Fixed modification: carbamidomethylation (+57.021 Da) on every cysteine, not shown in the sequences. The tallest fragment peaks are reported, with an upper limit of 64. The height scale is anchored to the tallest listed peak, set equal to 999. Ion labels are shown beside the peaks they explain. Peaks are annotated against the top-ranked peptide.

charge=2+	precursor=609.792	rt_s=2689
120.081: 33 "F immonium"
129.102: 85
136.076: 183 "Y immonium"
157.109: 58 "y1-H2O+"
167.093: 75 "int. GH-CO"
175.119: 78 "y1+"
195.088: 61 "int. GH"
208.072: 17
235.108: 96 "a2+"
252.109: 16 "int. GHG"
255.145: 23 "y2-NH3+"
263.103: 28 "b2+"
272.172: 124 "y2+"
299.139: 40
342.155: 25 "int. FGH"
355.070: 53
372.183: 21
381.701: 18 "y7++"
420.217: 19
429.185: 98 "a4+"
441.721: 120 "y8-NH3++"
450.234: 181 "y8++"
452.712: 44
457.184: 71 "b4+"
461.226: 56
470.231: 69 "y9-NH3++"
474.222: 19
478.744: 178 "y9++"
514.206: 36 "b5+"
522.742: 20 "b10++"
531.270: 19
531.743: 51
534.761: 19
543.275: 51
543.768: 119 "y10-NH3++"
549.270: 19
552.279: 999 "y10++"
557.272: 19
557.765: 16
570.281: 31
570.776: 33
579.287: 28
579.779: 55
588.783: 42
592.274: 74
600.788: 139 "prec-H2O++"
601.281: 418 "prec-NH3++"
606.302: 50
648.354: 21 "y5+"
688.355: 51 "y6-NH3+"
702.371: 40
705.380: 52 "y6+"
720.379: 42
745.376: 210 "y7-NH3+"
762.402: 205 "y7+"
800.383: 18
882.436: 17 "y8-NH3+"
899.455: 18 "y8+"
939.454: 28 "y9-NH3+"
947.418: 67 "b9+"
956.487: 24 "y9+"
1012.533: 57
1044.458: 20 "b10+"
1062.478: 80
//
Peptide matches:
1. DFGHGGGYRPR 99%
Modified residues: none
Molecular formula: C53H75N19O15
Monoisotopic mass: 1217.5690 Da
Order not fixed by the main ion series: G7-R9

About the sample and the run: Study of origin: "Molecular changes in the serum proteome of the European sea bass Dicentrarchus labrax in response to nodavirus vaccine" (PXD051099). Sampled organism(s): Dicentrarchus labrax. Digestion was done with trypsin. Recorded on Orbitrap Exploris 480.